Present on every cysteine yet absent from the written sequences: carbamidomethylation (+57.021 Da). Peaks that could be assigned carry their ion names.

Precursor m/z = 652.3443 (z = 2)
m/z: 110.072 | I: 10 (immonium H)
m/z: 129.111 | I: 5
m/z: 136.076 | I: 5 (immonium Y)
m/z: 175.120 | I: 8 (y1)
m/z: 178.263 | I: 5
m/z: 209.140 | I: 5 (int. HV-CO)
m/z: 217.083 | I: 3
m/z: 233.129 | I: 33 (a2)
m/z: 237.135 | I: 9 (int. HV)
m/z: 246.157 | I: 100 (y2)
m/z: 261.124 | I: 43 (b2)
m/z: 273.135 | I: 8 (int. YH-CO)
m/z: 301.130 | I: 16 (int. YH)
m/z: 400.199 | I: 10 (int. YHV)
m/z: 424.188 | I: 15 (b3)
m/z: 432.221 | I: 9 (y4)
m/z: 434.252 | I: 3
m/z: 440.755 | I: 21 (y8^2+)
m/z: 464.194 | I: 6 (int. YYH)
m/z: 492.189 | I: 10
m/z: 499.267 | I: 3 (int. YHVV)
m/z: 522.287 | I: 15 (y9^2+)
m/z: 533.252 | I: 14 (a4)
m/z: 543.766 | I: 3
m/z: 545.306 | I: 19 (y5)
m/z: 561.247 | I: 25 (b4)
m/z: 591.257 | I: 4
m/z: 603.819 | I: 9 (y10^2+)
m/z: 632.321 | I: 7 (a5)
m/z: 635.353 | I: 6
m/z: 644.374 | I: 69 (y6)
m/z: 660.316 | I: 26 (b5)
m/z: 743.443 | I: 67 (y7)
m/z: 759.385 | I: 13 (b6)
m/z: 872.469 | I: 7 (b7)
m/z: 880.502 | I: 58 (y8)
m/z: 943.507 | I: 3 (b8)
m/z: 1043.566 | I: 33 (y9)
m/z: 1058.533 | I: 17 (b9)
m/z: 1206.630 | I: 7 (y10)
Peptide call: PYYHVVLADAR
Confidence: 99%
PTMs: none
Monoisotopic mass: 1302.6721 Da
Share of listed intensity explained: 95%
Bonds covered: 10 of 10
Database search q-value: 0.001
Organism: Rhizobium etli
Observed mass: 1302.674 Da

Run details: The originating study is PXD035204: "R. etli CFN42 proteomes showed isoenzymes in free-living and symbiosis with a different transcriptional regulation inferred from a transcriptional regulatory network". This one is from Rhizobium etli CFN 42. Sample details: strain: CFN42; material: free-living cells; setting: free-living culture; time: 6 h growth; medium: minimal medium with ammonium chloride and succinate. For digestion, trypsin was used. Peptides were fragmented with HCD and the spectra were recorded on LTQ.